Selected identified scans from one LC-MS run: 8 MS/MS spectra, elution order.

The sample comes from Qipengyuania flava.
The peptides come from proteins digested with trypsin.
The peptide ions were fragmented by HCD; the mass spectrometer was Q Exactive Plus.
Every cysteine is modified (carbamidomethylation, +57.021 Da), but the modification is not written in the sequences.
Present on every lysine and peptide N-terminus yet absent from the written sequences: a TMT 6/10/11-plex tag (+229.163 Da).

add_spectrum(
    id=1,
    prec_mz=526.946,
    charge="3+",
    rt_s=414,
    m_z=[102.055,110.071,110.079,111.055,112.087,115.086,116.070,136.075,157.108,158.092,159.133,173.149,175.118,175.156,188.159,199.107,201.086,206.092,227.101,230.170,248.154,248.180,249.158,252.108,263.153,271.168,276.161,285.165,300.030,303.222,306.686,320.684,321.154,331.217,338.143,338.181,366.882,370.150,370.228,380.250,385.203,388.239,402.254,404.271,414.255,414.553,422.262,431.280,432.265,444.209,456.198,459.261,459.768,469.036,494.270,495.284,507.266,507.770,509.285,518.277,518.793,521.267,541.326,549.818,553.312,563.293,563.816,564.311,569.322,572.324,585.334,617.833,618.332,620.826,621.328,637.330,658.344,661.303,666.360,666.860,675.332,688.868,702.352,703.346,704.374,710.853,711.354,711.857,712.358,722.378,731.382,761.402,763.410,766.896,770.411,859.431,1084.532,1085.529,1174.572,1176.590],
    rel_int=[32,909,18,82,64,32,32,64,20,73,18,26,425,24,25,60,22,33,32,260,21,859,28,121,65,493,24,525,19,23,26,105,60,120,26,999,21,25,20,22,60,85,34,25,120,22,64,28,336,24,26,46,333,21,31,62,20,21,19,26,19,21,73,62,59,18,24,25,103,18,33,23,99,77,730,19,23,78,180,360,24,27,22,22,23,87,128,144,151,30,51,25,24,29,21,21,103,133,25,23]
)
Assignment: SKEDAHDYR
Estimated probability: 95%
Peaks accounted for:
ion	m/z
y1	175.118
y2	338.181
y5	661.303
b3²⁺	402.254
b4²⁺	459.768
b5²⁺	495.284
b6²⁺	563.816
b7²⁺	621.328
y1-H2O	157.108
y1-NH3	158.092
y2-NH3	321.154
precursor-NH3³⁺	521.267
immonium E	102.055
immonium H	110.071
immonium R-NH3	112.087
immonium Y	136.075
cleaved tag	230.170

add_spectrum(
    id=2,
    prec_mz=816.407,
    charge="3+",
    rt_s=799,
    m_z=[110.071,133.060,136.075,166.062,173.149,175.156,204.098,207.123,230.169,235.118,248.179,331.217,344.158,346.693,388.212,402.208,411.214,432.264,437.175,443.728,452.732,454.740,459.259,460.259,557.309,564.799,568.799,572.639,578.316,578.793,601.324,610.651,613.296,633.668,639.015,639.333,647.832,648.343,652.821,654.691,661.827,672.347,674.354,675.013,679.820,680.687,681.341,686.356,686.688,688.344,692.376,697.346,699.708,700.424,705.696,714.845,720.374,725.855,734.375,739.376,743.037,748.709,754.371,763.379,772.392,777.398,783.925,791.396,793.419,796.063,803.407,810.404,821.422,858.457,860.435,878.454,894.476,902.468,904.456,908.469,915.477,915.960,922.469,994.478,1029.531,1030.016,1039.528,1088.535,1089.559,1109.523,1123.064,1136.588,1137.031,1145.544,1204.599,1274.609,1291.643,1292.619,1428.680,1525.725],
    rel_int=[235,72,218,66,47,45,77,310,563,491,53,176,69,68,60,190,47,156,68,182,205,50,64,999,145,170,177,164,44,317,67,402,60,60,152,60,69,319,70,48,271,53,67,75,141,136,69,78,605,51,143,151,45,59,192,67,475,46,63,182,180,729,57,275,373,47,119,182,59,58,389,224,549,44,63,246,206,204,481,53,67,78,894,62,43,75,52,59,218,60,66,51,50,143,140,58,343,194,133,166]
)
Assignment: TEPYTTPHSDKNIDGEAGG
Estimated probability: 99%
Peaks accounted for:
ion	m/z
y2	133.060
y3	204.098
y9	1089.559
y10	1204.599
y11	1291.643
y12	1428.680
y12²⁺	714.845
y13	1525.725
y13²⁺	763.379
y17²⁺	994.478
b1	331.217
b2	460.259
b3	557.309
b4	720.374
b5	821.422
b6	922.469
b8²⁺	578.793
b10²⁺	679.820
b11²⁺	858.457
b12²⁺	915.477
b14²⁺	1029.531
y11-NH3	1274.609
y13-H2O²⁺	754.371
b5-H2O	803.407
b6-H2O	904.456
b9-H2O²⁺	613.296
a2	432.264
a4	692.376
a6	894.476
precursor-H2O³⁺	810.404
internal PH-CO	207.123
internal PH	235.118
internal PHSD	437.175
internal PHSDKN	908.469
immonium H	110.071
immonium Y	136.075
cleaved tag	230.169

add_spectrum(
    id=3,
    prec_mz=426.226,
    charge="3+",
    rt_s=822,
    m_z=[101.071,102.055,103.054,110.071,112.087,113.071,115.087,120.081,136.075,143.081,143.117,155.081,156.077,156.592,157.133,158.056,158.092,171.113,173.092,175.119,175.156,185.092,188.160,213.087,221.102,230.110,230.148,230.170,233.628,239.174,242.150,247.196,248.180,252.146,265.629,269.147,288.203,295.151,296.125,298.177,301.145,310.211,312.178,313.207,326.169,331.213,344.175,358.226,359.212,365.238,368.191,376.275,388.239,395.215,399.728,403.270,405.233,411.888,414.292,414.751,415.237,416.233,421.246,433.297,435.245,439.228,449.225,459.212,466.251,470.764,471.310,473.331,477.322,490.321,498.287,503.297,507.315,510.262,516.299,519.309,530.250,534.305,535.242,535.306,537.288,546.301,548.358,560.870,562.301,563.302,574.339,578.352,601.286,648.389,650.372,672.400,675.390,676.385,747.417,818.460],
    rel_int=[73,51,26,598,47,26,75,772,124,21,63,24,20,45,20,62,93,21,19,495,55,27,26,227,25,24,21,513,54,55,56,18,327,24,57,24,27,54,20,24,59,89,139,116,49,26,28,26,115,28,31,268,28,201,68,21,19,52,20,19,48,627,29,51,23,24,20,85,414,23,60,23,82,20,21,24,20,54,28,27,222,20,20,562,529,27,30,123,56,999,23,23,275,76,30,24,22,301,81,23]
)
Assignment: EGFLAAM[Oxidation]HR
Estimated probability: 99%
Peaks accounted for:
ion	m/z
y1	175.119
y2	312.178
y2²⁺	156.592
y3	459.212
y3²⁺	230.110
y4	530.250
y4²⁺	265.629
y5	601.286
y5²⁺	301.145
b1	359.212
b2	416.233
b3	563.302
b4	676.385
b5	747.417
b6	818.460
y1-NH3	158.092
y2-NH3	295.151
y3-CH4SO	395.215
y4-CH4SO	466.251
y4-CH4SO²⁺	233.628
y5-CH4SO	537.288
y5-CH4SO²⁺	269.147
y6-CH4SO	650.372
a1	331.213
a2	388.239
a3	535.306
a4	648.389
internal AA-CO	115.087
internal AA	143.081
immonium E	102.055
immonium H	110.071
immonium R-NH3	112.087
immonium F	120.081
cleaved tag	230.170

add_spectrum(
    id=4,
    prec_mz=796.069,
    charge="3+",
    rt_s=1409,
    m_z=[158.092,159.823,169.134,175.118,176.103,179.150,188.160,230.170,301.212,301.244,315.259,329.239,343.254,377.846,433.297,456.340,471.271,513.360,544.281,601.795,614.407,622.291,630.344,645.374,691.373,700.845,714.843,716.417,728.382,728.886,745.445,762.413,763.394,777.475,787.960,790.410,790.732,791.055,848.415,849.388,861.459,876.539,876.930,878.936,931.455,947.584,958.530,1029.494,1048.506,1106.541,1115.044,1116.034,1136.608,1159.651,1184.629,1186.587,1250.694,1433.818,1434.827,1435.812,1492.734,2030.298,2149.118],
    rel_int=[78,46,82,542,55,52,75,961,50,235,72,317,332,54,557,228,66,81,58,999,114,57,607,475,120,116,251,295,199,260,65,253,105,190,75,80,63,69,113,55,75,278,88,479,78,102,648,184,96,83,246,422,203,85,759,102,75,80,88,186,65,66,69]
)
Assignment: VWDWDRDPEPVAGATSTVR
Estimated probability: 99%
Peaks accounted for:
ion	m/z
y1	175.118
y7	691.373
y8	762.413
y10	958.530
y12	1184.629
y14²⁺	728.382
y16²⁺	878.936
y18²⁺	1029.494
b1	329.239
b3	630.344
b5	931.455
b6²⁺	544.281
b7²⁺	601.795
b9²⁺	714.843
b12²⁺	848.415
b13²⁺	876.930
b18²⁺	1106.541
y1-NH3	158.092
b17-NH3²⁺	1048.506
a1	301.244
cleaved tag	230.170
y14²⁺ iso1	728.886
Another precursor seems to contribute: LLGTYVAPDGK/2 at m/z 796.48, with y2 433.297, b2 456.340, b3 513.360, b4 614.407, y4 645.374, y5 716.417, b5 777.475, b6 876.539, y9 1136.608, b9 1159.651

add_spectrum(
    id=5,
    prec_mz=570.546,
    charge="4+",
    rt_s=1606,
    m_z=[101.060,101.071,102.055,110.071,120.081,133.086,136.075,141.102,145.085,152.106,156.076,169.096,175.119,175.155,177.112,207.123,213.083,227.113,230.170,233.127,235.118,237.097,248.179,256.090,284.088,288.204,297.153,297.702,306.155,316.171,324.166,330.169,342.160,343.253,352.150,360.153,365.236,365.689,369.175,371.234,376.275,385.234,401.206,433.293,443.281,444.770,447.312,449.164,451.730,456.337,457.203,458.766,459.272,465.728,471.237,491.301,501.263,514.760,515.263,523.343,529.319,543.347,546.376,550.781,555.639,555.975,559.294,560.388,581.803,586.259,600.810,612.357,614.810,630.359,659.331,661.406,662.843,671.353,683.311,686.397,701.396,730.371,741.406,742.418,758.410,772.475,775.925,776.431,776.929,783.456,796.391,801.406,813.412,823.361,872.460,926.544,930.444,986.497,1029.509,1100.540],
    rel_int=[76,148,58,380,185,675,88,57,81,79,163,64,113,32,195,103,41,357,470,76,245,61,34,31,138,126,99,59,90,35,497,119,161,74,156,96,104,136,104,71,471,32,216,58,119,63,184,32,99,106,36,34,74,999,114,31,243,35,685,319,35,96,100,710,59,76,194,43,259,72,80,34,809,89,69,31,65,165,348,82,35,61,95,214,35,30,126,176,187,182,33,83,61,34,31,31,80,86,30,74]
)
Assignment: EYHAAEVAQLAALPDFPHA
Estimated probability: 99%
Peaks accounted for:
ion	m/z
y2	227.113
y3	324.166
y4	471.237
y5	586.259
y6	683.311
y6²⁺	342.160
y7	796.391
b3	659.331
b3²⁺	330.169
b4	730.371
b4²⁺	365.689
b5	801.406
b5²⁺	401.206
b6	930.444
b6²⁺	465.728
b7	1029.509
b7²⁺	515.263
b8²⁺	550.781
b9²⁺	614.810
b10²⁺	671.353
y3-H2O	306.155
y11-NH3²⁺	581.803
b10-NH3²⁺	662.843
internal PH-CO	207.123
internal PH	235.118
internal PDF	360.153
immonium Q	101.071
immonium E	102.055
immonium H	110.071
immonium F	120.081
immonium Y	136.075
cleaved tag	230.170

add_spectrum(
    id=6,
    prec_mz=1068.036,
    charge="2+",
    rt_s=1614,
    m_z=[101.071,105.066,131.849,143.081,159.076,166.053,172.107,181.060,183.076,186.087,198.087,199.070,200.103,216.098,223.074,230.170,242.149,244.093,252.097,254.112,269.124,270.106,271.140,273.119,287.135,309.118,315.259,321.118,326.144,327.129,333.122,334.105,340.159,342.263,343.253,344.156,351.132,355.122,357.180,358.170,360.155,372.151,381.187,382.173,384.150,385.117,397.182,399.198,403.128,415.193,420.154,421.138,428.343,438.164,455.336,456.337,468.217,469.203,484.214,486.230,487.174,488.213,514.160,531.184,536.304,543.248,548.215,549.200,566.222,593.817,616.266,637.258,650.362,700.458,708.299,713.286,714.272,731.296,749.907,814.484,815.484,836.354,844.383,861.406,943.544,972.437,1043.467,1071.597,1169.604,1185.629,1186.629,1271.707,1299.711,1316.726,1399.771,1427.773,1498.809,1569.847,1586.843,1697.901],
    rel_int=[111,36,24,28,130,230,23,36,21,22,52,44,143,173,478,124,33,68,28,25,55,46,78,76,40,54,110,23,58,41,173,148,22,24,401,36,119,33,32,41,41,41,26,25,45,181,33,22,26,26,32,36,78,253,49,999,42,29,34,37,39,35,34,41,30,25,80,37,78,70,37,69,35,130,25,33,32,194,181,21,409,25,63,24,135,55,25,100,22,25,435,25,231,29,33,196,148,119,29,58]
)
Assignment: IIPFDQQDIQAAQSQGM[Oxidation]
Estimated probability: 99%
Peaks accounted for:
ion	m/z
y1	166.053
y2	223.074
y3	351.132
y4	438.164
y5	566.222
y6	637.258
y7	708.299
y8	836.354
b1	343.253
b2	456.337
b4	700.458
b5	815.484
b6	943.544
b7	1071.597
b8	1186.629
b9	1299.711
b10	1427.773
b11	1498.809
b12	1569.847
b13	1697.901
y2-CH4SO	159.076
y3-CH4SO	287.135
y3-H2O	333.122
y3-NH3	334.105
y4-H2O	420.154
y4-NH3	421.138
y5-H2O	548.215
y5-NH3	549.200
b8-NH3	1169.604
a1	315.259
a2	428.343
a10	1399.771
internal AA	143.081
internal QA-CO	172.107
internal QG	186.087
internal QS-H2O	198.087
internal QA	200.103
internal QS	216.098
internal IQ	242.149
internal DQ	244.093
internal QAA	271.140
internal SQG	273.119
internal QSQ-H2O	326.144
internal QSQ	344.156
internal AAQS	358.170
internal PFD	360.155
internal DQQ	372.151
internal QAAQ	399.198
internal AQSQ	415.193
internal DQQD	487.174
internal PFDQ	488.213
internal PFDQQD	731.296
immonium Q	101.071
cleaved tag	230.170

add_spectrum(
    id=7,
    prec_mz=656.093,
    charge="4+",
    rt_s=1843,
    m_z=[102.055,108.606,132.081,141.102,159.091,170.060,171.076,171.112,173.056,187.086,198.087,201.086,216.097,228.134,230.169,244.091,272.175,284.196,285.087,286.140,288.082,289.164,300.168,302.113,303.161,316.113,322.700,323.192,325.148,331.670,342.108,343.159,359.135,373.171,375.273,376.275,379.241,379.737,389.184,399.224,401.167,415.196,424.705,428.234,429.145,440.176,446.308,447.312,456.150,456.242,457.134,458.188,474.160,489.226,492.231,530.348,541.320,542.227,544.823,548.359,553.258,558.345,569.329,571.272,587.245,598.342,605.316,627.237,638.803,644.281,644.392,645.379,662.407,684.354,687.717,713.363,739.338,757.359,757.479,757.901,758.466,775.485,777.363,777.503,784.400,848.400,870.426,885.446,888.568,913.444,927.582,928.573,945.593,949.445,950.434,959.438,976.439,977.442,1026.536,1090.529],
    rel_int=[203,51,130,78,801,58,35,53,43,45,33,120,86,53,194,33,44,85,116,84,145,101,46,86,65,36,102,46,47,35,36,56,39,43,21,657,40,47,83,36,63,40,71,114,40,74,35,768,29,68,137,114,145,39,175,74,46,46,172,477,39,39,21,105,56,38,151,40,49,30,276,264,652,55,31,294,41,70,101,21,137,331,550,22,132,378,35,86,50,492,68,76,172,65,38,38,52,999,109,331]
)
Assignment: M[Oxidation]DLGDAEIWDGDLGLLNTAK
Estimated probability: 99%
Peaks accounted for:
ion	m/z
y1	376.275
y2	447.312
y3	548.359
y4	662.407
y5	775.485
y6	888.568
y7	945.593
b2	492.231
b3	605.316
b5	777.363
b6	848.400
b7	977.442
b8	1090.529
y3-H2O	530.348
y4-H2O	644.392
y4-NH3	645.379
y4-H2O²⁺	322.700
y4-NH3²⁺	323.192
y5-H2O	757.479
y5-NH3	758.466
y5-H2O²⁺	379.241
y5-NH3²⁺	379.737
y7-H2O	927.582
y12-NH3²⁺	757.901
b2-CH4SO	428.234
b3-CH4SO	541.320
b4-CH4SO	598.342
b5-CH4SO	713.363
b6-CH4SO	784.400
b7-CH4SO	913.444
b7-H2O	959.438
a7	949.445
internal LG	171.112
internal GD	173.056
internal NT-H2O	198.087
internal AE	201.086
internal NT	216.097
internal LN	228.134
internal GDA	244.091
internal IW-CO	272.175
internal LGL	284.196
internal DLG	286.140
internal DGD	288.082
internal IW	300.168
internal WD	302.113
internal DAE	316.113
internal GDLG	343.159
internal WDG	359.135
internal DLGL	399.224
internal DLGD	401.167
internal IWD	415.196
internal WDGD	474.160
immonium E	102.055
immonium W	159.091
cleaved tag	230.169

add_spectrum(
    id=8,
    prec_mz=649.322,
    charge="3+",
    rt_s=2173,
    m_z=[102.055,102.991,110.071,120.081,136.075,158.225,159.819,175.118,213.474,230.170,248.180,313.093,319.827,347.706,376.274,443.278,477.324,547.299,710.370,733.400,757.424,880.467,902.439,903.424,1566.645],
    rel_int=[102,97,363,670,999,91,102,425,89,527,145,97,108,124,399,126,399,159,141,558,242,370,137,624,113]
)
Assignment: NVTDEDYFSVCLVR
Estimated probability: 90%
Peaks accounted for:
ion	m/z
y1	175.118
y4	547.299
y6	733.400
y7	880.467
b2	443.278
b6	903.424
immonium E	102.055
immonium F	120.081
immonium Y	136.075
cleaved tag	230.170